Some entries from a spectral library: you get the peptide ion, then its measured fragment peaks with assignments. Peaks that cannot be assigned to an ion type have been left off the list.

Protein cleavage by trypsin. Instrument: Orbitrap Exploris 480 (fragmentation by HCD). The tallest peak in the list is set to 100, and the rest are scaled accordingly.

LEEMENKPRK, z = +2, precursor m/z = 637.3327
(1031.530,100%) [y8]
(215.139,77%) [a2]
(243.134,76%) [b2]
(771.448,61%) [y6]
(902.488,60%) [y7]
(400.266,53%) [y3]
(642.405,47%) [y5]
(516.269,46%) [y8++]
(580.790,45%) [y9++]
(372.176,41%) [b3]
(507.264,27%) [y8-H2O++]
(1160.575,27%) [y9]
(571.785,23%) [y9-H2O++]
(528.362,22%) [y4]
(451.747,20%) [y7++]
(628.821,18%) [prec-NH3++]
(1014.507,14%) [y8-NH3]
(1013.521,12%) [y8-H2O]
(259.092,12%) [int(EE)]
(129.102,12%) [y1-H2O]
(261.090,8%) [int(EM)]
(233.095,8%) [int(EM-CO)]
(628.327,7%) [prec-H2O++]
(754.421,7%) [y6-NH3]
(885.455,7%) [y7-NH3]
(390.133,6%) [int(EEM)]
(632.262,6%) [b5]
(503.220,6%) [b4]
(625.382,5%) [y5-NH3]
(372.122,5%) [int(EEM-H2O)]
(383.240,5%) [y3-NH3]
(1143.556,4%) [y9-NH3]
(241.082,4%) [int(EE-H2O)]
(254.161,4%) [int(PR)]
(753.437,3%) [y6-H2O]
(147.113,3%) [y1]
(303.214,3%) [y2]
(386.228,3%) [y6++]
Assignment confidence: very high, 99%